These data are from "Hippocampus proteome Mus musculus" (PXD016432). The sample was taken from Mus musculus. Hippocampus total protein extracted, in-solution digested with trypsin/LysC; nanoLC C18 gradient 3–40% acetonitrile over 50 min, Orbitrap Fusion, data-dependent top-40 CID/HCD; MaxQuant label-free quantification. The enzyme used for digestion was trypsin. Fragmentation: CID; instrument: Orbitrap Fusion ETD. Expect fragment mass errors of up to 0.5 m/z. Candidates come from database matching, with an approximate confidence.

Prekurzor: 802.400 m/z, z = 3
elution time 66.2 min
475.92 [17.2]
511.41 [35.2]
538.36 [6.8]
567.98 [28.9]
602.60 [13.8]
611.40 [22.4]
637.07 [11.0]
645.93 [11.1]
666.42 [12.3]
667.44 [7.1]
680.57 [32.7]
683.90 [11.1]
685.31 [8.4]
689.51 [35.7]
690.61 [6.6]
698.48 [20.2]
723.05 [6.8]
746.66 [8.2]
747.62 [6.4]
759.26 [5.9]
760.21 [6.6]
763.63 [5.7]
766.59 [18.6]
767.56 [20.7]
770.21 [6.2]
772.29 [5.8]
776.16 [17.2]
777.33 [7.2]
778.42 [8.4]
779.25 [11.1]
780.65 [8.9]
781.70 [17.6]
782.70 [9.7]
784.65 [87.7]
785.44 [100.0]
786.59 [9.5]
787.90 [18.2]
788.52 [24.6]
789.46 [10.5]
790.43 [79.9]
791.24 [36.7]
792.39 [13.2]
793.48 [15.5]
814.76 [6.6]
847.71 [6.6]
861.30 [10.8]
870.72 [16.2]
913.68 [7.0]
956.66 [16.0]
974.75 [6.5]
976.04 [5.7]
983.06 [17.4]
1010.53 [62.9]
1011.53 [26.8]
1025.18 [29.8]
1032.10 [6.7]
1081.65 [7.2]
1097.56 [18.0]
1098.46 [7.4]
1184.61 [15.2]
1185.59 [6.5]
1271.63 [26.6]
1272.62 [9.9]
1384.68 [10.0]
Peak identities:
538.36	y4
685.31	y5 +F
913.68	y7 +DL
1010.53	y8 +P
1097.56	y9 +S
1184.61	y10 +S
1271.63	y11 +S
1384.68	y12 +L
870.72	y15²⁺ +FHA
956.66	y17²⁺ +GD
1025.18	y18²⁺ +H
1081.65	y19²⁺ +L
759.26	y20³⁺ +L
666.42	b6
475.92	b8²⁺ +FH
511.41	b9²⁺ +A
567.98	b10²⁺ +L
611.40	b11²⁺ +S
698.48	b13²⁺ +SS
645.93	b12-H2O²⁺
689.51	b13-H2O²⁺
785.44	a7
683.90	y18³⁺ or y12-H2O²⁺
861.30	b16²⁺ or y15-H2O²⁺
1011.53	y8 13C
1098.46	y9 13C
1185.59	y10 13C
1272.62	y11 13C
Peptide call: [+43.0058]-SLLHGDFHALSSSPDLFSYIR (moderate)
Precursor neutral mass: 2404.178 Da